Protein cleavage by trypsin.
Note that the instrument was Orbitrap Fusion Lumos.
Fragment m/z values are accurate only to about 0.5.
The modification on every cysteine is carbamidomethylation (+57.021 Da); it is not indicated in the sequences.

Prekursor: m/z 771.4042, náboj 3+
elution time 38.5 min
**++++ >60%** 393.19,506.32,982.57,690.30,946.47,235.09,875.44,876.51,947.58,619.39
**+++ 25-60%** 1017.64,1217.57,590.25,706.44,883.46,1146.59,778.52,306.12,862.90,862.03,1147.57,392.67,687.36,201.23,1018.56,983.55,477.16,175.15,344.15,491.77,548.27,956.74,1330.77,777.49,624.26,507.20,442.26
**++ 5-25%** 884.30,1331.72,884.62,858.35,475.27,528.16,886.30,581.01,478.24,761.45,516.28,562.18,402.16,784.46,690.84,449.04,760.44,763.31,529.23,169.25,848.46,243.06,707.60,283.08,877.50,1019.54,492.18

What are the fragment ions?
- y1 +R, 175.15
- y2 +M, 306.12
- y4 +AE, 506.32
- y5 +L, 619.39
- y6 +A, 690.30
- y7 +A, 761.45
- y8 +N, 875.44
- y9 +A, 946.47
- y10 +A, 1017.64
- y11 +E, 1146.59
- y12 +A, 1217.57
- y13 +L, 1330.77
- y17++, 862.03
- b2 +SM(ox), 235.09
- b4 +LE, 477.16
- b5 +L, 590.25
- b6 +P, 687.36
- b7 +P, 784.46
- b8 +V, 883.46
- b8++, 442.26
- b9 +V, 982.57
- b9++, 491.77
- b10++ +L, 548.27
- y8-NH3, 858.35
- y4 M+1, 507.20
- b8 M+1, 884.30
- b9 M+1, 983.55
- y10 M+1, 1018.56
- y11 M+1, 1147.57
- y13 M+1, 1331.72

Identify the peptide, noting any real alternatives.
SM(ox)LELPPVVLAEAANAALAEMR
Confidence: 99%

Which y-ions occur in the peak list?
y1, y2, y4, y5, y6, y7, y8, y9, y10, y11, y12, y13 and y17.

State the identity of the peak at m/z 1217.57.
At m/z 1217.57 the ion is y12, which denotes the last 12 residues (AEAANAALAEMR), charge 1+.

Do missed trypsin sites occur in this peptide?
No missed sites.